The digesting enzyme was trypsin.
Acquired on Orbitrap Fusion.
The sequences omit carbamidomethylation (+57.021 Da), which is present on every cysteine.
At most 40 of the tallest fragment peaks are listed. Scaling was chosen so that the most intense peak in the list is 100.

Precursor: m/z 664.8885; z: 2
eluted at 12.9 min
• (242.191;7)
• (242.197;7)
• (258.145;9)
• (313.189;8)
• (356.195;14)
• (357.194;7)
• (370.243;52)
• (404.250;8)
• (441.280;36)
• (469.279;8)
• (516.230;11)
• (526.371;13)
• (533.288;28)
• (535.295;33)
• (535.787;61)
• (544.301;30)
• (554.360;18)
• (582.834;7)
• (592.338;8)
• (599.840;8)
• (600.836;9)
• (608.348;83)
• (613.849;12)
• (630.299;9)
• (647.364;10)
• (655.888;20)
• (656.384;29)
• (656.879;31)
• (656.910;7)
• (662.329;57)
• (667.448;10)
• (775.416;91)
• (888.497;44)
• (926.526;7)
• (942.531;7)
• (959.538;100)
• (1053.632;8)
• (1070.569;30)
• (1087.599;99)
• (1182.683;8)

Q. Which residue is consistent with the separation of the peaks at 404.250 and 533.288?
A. The step is 129.038; glutamate (E) has residue mass 129.043 and matches it.

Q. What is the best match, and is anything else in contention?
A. LKQAILEEKEK, 99%

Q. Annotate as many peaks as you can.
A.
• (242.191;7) [none]
• (242.197;7) [none]
• (258.145;9) [y2-18]
• (313.189;8) [none]
• (356.195;14) [none]
• (357.194;7) [none]
• (370.243;52) [b3]
• (404.250;8) [y3]
• (441.280;36) [b4]
• (469.279;8) [none]
• (516.230;11) [internal-EEKE]
• (526.371;13) [a5]
• (533.288;28) [y4]
• (535.295;33) [y9-18^2+]
• (535.787;61) [y9-17^2+]
• (544.301;30) [y9^2+]
• (554.360;18) [b5]
• (582.834;7) [b10-18^2+]
• (592.338;8) [none]
• (599.840;8) [y10-17^2+]
• (600.836;9) [none]
• (608.348;83) [y10^2+]
• (613.849;12) [none]
• (630.299;9) [none]
• (647.364;10) [none]
• (655.888;20) [parent-18^2+]
• (656.384;29) [parent-17^2+]
• (656.879;31) [none]
• (656.910;7) [none]
• (662.329;57) [y5]
• (667.448;10) [b6]
• (775.416;91) [y6]
• (888.497;44) [y7]
• (926.526;7) [none]
• (942.531;7) [none]
• (959.538;100) [y8]
• (1053.632;8) [b9]
• (1070.569;30) [y9-17]
• (1087.599;99) [y9]
• (1182.683;8) [b10]

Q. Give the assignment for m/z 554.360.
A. What appears at m/z 554.360 is b5, namely the first 5 residues (LKQAI), charge 1+.

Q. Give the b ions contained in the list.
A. b3, b4, b5, b6, b9 and b10.

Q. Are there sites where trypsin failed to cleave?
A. Cleavage was missed after K2 and K9, for a total of 2.

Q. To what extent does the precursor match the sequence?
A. The expected m/z is 664.8928, making the error -6.5 ppm.